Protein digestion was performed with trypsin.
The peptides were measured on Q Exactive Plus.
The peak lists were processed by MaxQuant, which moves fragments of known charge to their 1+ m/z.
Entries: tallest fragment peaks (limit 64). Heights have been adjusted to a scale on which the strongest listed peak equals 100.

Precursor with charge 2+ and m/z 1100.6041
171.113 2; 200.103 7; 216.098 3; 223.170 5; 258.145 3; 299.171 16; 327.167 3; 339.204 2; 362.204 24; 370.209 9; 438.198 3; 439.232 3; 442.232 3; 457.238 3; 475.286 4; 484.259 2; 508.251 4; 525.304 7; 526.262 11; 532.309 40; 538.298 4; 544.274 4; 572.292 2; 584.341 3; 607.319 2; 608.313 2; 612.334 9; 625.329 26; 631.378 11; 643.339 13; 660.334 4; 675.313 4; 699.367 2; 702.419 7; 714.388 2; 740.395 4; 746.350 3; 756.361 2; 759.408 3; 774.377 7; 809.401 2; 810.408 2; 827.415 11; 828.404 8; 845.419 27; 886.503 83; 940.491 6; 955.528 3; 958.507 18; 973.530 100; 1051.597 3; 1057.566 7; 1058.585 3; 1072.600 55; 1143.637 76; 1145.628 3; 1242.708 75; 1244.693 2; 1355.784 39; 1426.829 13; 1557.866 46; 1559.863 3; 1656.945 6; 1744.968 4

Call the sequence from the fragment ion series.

The uncharged mass of the precursor at m/z 1100.6041 (2+) is 2199.194 Da.

y ions in order from the C-terminus, measured from water plus a proton (19.018):
y 362.204: +343.186 = unidentified residues
y 475.286: +113.082 = L/I
y 532.309: +57.023 = G
y 631.378: +99.069 = V
y 702.419: +71.041 = A
y 886.503: +184.084 = a gap (could be P + S, in either order)
y 973.530: +87.027 = S
y 1072.600: +99.070 = V
y 1143.637: +71.037 = A
y 1242.708: +99.071 = V
y 1355.784: +113.076 = L/I
y 1426.829: +71.045 = A
y 1557.866: +131.037 = M
y 1656.945: +99.079 = V
The gap from the last y ion to the whole peptide (MH+) is 543.26, which corresponds to unidentified residues

The b series is read from the N-terminus and starts from a proton (1.007):
b2 171.113: +170.106 = a gap (could be A + V, or G + L/I, in either order)
b3 299.171: +128.058 = Q
b4 370.209: +71.038 = A
b5 457.238: +87.029 = S
b6 544.274: +87.036 = S
b7 643.339: +99.065 = V
b8 774.377: +131.038 = M
b9 845.419: +71.042 = A
b10 958.507: +113.088 = L/I
b11 1057.566: +99.059 = V

Partial sequence: (170.106 Da)QASSVMALVAVS(184.084 Da)AVGL(343.186 Da). Leu and Ile weigh the same, so both are written L.

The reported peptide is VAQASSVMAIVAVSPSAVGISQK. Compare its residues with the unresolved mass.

170.106: VA, 170.106 by calculation
184.084: PS, 184.085 by calculation
343.186: SQK, 343.186 by calculation
The peptide's calculated mass is 2199.193 Da.

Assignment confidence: high
Explained peaks: 171.113 (b2) | 200.103 (int. AQ) | 216.098 (int. SQ) | 258.145 (y2-17) | 299.171 (b3) | 362.204 (y3) | 370.209 (b4) | 439.232 (b5-18) | 457.238 (b5) | 475.286 (y4) | 525.304 (int. PSAVGI) | 526.262 (b6-18) | 532.309 (y5) | 544.274 (b6) | 625.329 (b7-18) | 631.378 (y6) | 643.339 (b7) | 702.419 (y7) | 756.361 (b8-18) | 774.377 (b8) | 827.415 (b9-18) | 828.404 (b9-17) | 845.419 (b9) | 886.503 (y9) | 940.491 (b10-18) | 955.528 (y10-18) | 958.507 (b10) | 973.530 (y10) | 1057.566 (b11) | 1072.600 (y11) | 1143.637 (y12) | 1242.708 (y13) | 1355.784 (y14) | 1426.829 (y15) | 1557.866 (y16) | 1656.945 (y17)